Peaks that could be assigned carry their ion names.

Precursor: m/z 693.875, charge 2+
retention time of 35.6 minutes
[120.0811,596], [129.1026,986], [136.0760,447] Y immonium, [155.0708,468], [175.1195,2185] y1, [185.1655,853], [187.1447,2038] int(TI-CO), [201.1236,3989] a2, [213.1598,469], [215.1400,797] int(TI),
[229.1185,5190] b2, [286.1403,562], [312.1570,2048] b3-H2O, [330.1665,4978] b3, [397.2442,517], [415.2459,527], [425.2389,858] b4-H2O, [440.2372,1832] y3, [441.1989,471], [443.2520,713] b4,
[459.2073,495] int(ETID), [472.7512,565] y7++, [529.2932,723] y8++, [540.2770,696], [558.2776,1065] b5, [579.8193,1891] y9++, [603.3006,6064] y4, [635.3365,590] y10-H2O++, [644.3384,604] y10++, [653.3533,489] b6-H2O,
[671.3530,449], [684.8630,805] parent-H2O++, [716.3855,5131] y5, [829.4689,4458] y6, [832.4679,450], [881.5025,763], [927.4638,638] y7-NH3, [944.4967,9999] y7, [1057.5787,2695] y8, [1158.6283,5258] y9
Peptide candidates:
1. VETIDLLYQHR (confidence 99%)
Modified residues: none
Formula: C62H99N17O19
Bonds covered: 9 of 10
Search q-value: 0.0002
Order not shown by the fragments: Q9-H10

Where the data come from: The protease used was trypsin. Acquisition: HCD on LTQ Orbitrap Elite.